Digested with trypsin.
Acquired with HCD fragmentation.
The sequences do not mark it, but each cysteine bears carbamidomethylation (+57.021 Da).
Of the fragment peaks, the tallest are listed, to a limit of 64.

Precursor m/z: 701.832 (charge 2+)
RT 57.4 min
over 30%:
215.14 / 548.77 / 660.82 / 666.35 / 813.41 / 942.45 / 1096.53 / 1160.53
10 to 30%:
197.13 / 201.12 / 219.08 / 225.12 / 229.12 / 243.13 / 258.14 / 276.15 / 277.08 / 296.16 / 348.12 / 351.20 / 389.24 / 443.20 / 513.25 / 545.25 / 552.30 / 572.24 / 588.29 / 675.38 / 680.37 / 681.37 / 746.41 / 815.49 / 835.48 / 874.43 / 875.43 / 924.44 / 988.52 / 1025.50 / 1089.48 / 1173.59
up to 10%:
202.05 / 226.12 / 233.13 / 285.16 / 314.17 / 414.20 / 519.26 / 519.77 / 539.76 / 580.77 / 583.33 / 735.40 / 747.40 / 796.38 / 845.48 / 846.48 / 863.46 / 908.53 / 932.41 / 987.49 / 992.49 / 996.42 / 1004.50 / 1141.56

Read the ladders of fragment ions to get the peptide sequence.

The precursor at m/z 701.832 with charge 2+ has a neutral mass of 1401.649 Da.

y series, read from the C-terminus, beginning at water plus a proton (19.018):
y2 276.15: +257.13 = a gap consistent with A + W, or E + K, or R + T
y3 389.24: +113.09 = L/I
y4 552.30: +163.06 = Y
y5 666.35: +114.05 = N
y6 813.41: +147.06 = F
y7 942.45: +129.04 = E
y9 1160.53: +218.08 = a gap consistent with A + M(+15.99), or M + S
The gap from the last y ion to the whole peptide (MH+) is 242.13, which corresponds to a gap consistent with E + L/I, or K + N

b ions in order from the N-terminus, measured from a proton (1.007):
b2 243.13: +242.12 = a gap consistent with E + L/I, or K + N
b3 314.17: +71.04 = A

From b 314.17, y 942.45 and the neutral mass: 147.04 = M(+15.99)

These singly charged ions give only part of the sequence: {242.12}AM[Oxidation]EFNYL{257.13}. Mass does not tell L from I, so L stands for either.

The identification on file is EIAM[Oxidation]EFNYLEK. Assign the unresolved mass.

EI accounts for the 242.12 gap (calc. 242.127).
EK accounts for the 257.13 gap (calc. 257.138).
Peptide mass: 1401.649 Da (calculated).

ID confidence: 0.99
Explained peaks:
  215.14 a2
  219.08 internal AM[Oxidation]
  225.12 b2-H2O
  243.13 b2
  258.14 y2-H2O
  276.15 y2
  277.08 internal M[Oxidation]E
  296.16 b3-H2O
  314.17 b3
  348.12 internal AM[Oxidation]E
  389.24 y3
  443.20 b4-H2O
  513.25 y8-CH4SO++
  545.25 y8++
  548.77 y9-CH4SO++
  552.30 y4
  572.24 b5-H2O
  580.77 y9++
  666.35 y5
  796.38 y6-NH3
  813.41 y6
  924.44 y7-H2O
  942.45 y7
  996.42 b8-H2O
  1025.50 y8-CH4SO
  1096.53 y9-CH4SO
  1160.53 y9